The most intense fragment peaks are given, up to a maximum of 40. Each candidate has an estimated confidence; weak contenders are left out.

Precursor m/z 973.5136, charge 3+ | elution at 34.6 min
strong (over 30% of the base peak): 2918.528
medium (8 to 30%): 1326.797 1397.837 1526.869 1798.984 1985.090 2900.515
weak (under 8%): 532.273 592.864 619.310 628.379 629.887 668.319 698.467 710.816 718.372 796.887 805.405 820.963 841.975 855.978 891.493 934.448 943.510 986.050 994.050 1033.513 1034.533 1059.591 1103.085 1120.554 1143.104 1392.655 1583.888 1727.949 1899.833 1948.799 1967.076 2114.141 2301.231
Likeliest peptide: KVITVRPTAFAAAAEGGSASVESVSGADAAK (almost certain)
Modified residues: none
Mass error: +1.5 ppm
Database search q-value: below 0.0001
Protein's organism: Caulobacter vibrioides
Measured neutral mass: 2917.519 Da
Residues whose order the peaks leave open: K1-A11, G26-K31
Marked peaks:
ion	m/z
y6	532.273
b11²⁺	592.864
y7	619.310
b12²⁺	628.379
y15²⁺	668.319
y8	718.372
y18²⁺	796.887
y9	805.405
b17²⁺	820.963
b18-NH3²⁺	855.978
b19-NH3²⁺	891.493
y10	934.448
b20²⁺	943.510
y11	1033.513
y12	1120.554
b13	1326.797
y16	1392.655
b14	1397.837
b15	1526.869
b16	1583.888
b18	1727.949
b19	1798.984
b21-H2O	1967.076
b21	1985.090
b22	2114.141
parent	2918.528

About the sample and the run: The sample was sourced from Caulobacter vibrioides NA1000. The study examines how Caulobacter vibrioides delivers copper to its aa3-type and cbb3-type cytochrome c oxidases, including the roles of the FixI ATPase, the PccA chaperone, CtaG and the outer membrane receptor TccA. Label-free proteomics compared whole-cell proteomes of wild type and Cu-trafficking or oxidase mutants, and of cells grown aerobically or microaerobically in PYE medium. Recorded for this sample: strain: NA1000; material: whole cells. The proteins were cleaved with trypsin. These spectra were measured on timsTOF Pro.